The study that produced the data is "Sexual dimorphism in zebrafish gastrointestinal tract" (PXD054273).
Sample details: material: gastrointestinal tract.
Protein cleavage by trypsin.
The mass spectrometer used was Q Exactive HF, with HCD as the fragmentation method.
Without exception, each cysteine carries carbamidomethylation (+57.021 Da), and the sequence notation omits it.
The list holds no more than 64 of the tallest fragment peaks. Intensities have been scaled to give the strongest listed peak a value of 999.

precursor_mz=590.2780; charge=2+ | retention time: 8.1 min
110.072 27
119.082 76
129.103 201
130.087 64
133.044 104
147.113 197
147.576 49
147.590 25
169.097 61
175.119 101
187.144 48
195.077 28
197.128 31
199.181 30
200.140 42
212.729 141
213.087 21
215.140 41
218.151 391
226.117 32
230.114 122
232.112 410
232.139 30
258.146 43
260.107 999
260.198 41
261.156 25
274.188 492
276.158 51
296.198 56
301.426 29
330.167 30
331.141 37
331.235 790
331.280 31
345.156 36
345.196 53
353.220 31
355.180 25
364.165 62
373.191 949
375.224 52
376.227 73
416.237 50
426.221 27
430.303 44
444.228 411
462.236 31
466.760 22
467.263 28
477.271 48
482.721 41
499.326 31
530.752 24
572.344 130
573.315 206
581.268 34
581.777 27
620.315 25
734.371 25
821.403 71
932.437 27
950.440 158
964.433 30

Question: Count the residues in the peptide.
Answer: The peptide has 11 residues.

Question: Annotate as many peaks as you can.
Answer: 147.113 [y_1 +K], 218.151 [y_2 +A], 734.371 [y_7], 821.403 [y_8 +S], 950.440 [y_9 +E], 230.114 [b_2 +TQ], 129.103 [y_1-H2O], 130.087 [y_1-NH3], 200.140 [y_2-H2O], 258.146 [y_5-H2O++], 932.437 [y_9-H2O], 530.752 [y_10-H2O++], 213.087 [b_2-NH3]

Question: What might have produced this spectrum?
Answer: TQESNSDLSAK (prob. 98%)

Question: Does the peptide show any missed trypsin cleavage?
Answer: The peptide contains none.

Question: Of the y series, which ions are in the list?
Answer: y1, y2, y7, y8 and y9.